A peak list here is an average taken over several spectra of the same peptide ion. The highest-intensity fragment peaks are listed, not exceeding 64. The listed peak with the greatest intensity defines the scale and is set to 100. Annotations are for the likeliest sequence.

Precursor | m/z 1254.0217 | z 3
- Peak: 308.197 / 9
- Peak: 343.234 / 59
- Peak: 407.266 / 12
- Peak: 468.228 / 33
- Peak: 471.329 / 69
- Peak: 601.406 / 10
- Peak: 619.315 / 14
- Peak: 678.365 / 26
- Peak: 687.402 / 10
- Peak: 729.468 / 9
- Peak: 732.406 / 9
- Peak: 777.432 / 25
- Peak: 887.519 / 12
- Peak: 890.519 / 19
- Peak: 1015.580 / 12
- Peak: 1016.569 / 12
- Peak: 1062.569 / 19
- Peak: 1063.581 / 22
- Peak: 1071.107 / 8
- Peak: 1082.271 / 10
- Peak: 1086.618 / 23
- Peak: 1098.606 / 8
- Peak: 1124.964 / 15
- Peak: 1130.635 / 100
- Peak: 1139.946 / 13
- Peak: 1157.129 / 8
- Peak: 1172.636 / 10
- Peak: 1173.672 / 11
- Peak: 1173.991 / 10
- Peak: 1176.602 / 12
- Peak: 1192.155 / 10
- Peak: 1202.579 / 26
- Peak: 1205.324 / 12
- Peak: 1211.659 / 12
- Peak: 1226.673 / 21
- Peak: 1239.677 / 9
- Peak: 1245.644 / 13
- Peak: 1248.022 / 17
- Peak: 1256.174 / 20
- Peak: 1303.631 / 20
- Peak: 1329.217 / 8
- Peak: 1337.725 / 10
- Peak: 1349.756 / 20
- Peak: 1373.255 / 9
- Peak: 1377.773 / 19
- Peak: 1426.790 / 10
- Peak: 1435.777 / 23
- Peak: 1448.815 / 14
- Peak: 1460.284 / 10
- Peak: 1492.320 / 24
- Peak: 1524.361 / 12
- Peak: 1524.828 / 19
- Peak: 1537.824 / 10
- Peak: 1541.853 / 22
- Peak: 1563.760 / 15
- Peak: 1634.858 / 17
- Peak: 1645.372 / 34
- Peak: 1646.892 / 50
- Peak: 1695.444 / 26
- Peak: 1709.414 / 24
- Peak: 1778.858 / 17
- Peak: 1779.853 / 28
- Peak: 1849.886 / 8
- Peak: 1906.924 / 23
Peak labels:
- 308.197: internal PPI
- 343.234: y3
- 407.266: internal PPIV
- 468.228: b4
- 471.329: y4
- 678.365: b6
- 687.402: y6
- 777.432: b7
- 887.519: y8
- 890.519: b8
- 1015.580: y9
- 1016.569: y9 isotope
- 1062.569: b10
- 1063.581: b20++
- 1086.618: y10
- 1130.635: y31+++
- 1192.155: b22++
- 1245.644: b12-NH3
- 1248.022: precursor-H2O+++
- 1329.217: b24-NH3++
- 1337.725: b24++
- 1349.756: y24++
- 1373.255: b25++
- 1377.773: y12
- 1435.777: y26++
- 1448.815: y13
- 1492.320: y27++
- 1541.853: y28++
- 1645.372: b30++
- 1695.444: y31++
- 1709.414: b31++
Sequence: C(pyrocam)VKPPIVIGDISRPAPITVEWAKYAQSLTDKPVK
Confidence: 90%
Close rivals: -
Monoisotopic mass: 3759.0433 Da | Backbone bonds with an ion: 15 of 33 | From protein: 5-methyltetrahydropteroyltriglutamate--homocysteine methyltransferase (metE, P25665)

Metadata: The sample material stems from Escherichia coli. Fragment ions were generated by HCD.